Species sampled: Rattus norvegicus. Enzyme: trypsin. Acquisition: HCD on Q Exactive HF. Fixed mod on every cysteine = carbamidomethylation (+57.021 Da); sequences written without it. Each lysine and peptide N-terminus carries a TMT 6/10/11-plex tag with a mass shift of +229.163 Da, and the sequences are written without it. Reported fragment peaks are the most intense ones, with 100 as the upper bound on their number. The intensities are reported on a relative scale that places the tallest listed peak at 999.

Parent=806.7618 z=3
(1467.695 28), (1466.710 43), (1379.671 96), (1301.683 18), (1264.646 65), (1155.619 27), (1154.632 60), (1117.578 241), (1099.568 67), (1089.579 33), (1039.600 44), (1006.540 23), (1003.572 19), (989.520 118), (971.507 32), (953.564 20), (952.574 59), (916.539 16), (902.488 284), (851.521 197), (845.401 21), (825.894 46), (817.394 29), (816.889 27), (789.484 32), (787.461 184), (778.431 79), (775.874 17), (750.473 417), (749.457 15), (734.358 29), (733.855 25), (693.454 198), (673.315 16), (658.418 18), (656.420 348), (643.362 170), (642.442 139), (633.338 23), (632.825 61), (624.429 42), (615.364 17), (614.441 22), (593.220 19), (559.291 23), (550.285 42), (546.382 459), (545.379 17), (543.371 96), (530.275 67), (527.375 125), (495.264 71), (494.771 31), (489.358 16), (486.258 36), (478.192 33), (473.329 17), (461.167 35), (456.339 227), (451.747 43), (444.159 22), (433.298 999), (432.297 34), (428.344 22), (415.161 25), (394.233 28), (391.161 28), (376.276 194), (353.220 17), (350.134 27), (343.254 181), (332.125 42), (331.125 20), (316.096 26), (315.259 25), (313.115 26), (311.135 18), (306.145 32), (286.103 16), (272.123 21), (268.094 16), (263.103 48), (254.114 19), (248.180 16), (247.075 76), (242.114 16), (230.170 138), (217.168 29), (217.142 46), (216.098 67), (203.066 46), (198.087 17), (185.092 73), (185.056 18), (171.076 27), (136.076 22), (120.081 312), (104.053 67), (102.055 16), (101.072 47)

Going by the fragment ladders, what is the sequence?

Precursor at m/z 806.7618 and 3+, hence neutral mass 2417.264 Da.

y series (read from the C-terminus; start 19.018, water plus a proton):
y1 376.276: +357.258 = K(+229.16)
y2 433.298: +57.022 = G
y3 546.382: +113.084 = L/I
y4 693.454: +147.072 = F
y5 750.473: +57.019 = G
y6 851.521: +101.048 = T
y7 952.574: +101.053 = T
y8 1039.600: +87.026 = S
y9 1154.632: +115.032 = D
Between the last y ion and the whole peptide (MH+): 1263.64 = a gap (residues unknown)

b ladder, read from the N-terminal end, beginning with a proton (1.007):
b1 343.254: +342.247 = L/I with the terminal +229.16
b2 456.339: +113.085 = L/I
b3 527.375: +71.036 = A
b4 656.420: +129.045 = E
b5 787.461: +131.041 = M
b6 902.488: +115.027 = D
b7 989.520: +87.032 = S
b8 1117.578: +128.058 = Q
b9 1264.646: +147.068 = F
b10 1379.671: +115.025 = D
b11 1466.710: +87.039 = S

matched_peptide = LLAEMDSQFDSTTGFLGK; calculated_mass = 2417.255 Da. The steps do not tell L from I, so the letters chosen there are not shown by the ladders.

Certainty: secure
Identified fragments: y1 at 376.276, y2 at 433.298, y3 at 546.382, y4 at 693.454, y5 at 750.473, y6 at 851.521, y7 at 952.574, y8 at 1039.600, y9 at 1154.632, b1 at 343.254, b2 at 456.339, b3 at 527.375, b4 at 656.420, b5 at 787.461, b6 at 902.488, b7 at 989.520, b8 at 1117.578, b9 at 1264.646, b10 at 1379.671, b11 at 1466.710, b7-H2O at 971.507, b8-H2O at 1099.568, a1 at 315.259, a2 at 428.344, a8 at 1089.579, internal DS-H2O at 185.056, internal SQ-H2O at 198.087, internal DS at 203.066, internal SQ at 216.098, internal MD at 247.075, internal FD at 263.103, internal TGF at 306.145, internal DSQ-H2O at 313.115, internal DSQ at 331.125, internal FDS-H2O at 332.125, internal FDS at 350.134, internal QFD at 391.161, internal DSQF at 478.192, immonium Q at 101.072, immonium E at 102.055, immonium M at 104.053, immonium F at 120.081, whole tag at 230.170